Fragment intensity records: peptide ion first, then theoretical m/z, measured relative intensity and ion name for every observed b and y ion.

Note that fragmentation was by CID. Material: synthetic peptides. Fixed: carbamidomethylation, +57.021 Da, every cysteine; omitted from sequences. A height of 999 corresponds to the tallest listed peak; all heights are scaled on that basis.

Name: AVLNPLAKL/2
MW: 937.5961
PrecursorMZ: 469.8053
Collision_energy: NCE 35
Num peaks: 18
171.113 380 b2+
222.663 10 y4++
260.197 170 y2+
271.189 10 y5++
284.197 280 b3+
328.211 20 y6++
331.234 90 y3+
384.753 769 y7++
398.240 250 b4+
404.258 629 b8++
434.287 70 y8++
444.318 20 y4+
541.371 440 y5+
608.377 100 b6+
655.414 909 y6+
679.414 300 b7+
768.498 999 y7+
807.509 320 b8+

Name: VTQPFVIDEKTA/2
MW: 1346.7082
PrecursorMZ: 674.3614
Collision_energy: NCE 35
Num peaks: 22
191.103 10 y2+
319.198 40 y3+
329.182 50 b3+
388.213 10 y7++
426.235 30 b4+
448.240 120 y4+
461.748 60 y8++
510.274 50 y9++
563.267 270 y5+
573.303 80 b5+
574.303 330 y10++
579.314 20 b10++
624.827 140 y11++
629.838 200 b11++
775.420 130 y7+
785.456 150 b7+
900.483 110 b8+
922.488 50 y8+
1019.541 999 y9+
1029.525 80 b9+
1147.599 90 y10+
1157.620 90 b10+

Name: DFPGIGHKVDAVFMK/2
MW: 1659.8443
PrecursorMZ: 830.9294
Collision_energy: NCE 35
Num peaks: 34
278.153 20 y2+
417.177 20 b4+
425.222 70 y3+
469.262 10 y8++
524.290 30 y4+
530.261 30 b5+
537.792 20 y9++
566.303 20 y10++
569.288 20 b11++
587.282 20 b6+
595.327 150 y5+
618.822 20 b12++
622.845 30 y11++
651.355 60 y12++
692.356 30 b13++
699.882 999 y13++
710.354 50 y6+
724.341 40 b7+
757.877 70 b14++
773.416 619 y14++
809.423 110 y7+
852.436 20 b8+
937.518 60 y8+
951.505 50 b9+
1066.532 100 b10+
1074.576 70 y9+
1131.598 190 y10+
1137.569 20 b11+
1236.637 70 b12+
1244.682 10 y11+
1301.703 30 y12+
1383.706 50 b13+
1398.756 20 y13+
1514.746 30 b14+

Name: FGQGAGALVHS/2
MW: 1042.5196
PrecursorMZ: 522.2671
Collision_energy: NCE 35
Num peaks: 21
205.097 120 b2+
243.109 230 y2+
327.682 50 y7++
333.156 340 b3+
342.177 150 y3+
356.193 20 y8++
390.177 120 b4+
420.222 410 y9++
448.733 220 y10++
455.261 380 y4+
461.214 480 b5+
469.746 300 b10++
526.298 10 y5+
583.320 999 y6+
589.273 60 b7+
654.357 280 y7+
702.357 80 b8+
711.378 929 y8+
801.425 200 b9+
839.437 50 y9+
896.458 230 y10+